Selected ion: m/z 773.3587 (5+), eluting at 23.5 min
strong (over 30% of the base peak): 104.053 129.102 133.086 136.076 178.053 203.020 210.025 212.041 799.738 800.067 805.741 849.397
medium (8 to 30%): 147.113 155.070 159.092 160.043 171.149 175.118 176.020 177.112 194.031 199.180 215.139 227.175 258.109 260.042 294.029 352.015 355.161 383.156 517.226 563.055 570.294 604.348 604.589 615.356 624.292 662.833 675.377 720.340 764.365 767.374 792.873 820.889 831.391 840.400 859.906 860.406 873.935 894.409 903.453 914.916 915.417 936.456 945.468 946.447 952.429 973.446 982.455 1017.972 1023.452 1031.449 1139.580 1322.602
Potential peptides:
* MC(cam)SLHDQLSHLPLEGSTGAMGGGSN(deam)GGAPPKRGSPGSEQ [good, 85%]
* another sequence or form [speculative, 15%]
Modified residues: carbamidomethylation on C2 and deamidation on N25
Theoretical neutral mass: 3861.7469 Da
Precursor mass error: +2.7 ppm
Share of listed intensity explained: 30%
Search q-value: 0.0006
Protein: Testis-specific serine kinase substrate (Tsks, O54887)
Location: 547-585
Precursor neutral mass: 3861.757 Da
Residues whose order the peaks leave open: M1-L11, P12-E14, S16-G18, G22-N25, G26-A28, K31-S34, P35-Q39
Peak annotations: y5 (517.23), y9 (945.47), y11 +PP (1139.58), y11^2 (570.29), y14^2 +GGA (662.83), y18^2 (820.89), y19^2 +G (849.40), y20^2 +M (914.92), b11 (1322.60), b14^2 +PLE (831.39), b15^2 +G (859.91), b18^2 +STG (982.46), b19^2 +A (1017.97), y2-H2O (258.11), b16-H2O^2 (894.41), M immonium (104.05), b15^2 iso1 (860.41), y20^2 iso1 (915.42)

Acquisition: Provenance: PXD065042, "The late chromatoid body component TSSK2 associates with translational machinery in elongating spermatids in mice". Organism of origin: Mus musculus. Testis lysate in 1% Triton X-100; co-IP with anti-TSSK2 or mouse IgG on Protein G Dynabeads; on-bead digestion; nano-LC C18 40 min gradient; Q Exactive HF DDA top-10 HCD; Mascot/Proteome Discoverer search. Recorded for this sample: strain: C57BL/6; material: testis lysate; treatment: anti-TSSK2 immunoprecipitation; extract: co-immunoprecipitation on Protein G beads. The peptides come from proteins digested with trypsin. These are HCD spectra acquired on Q Exactive HF.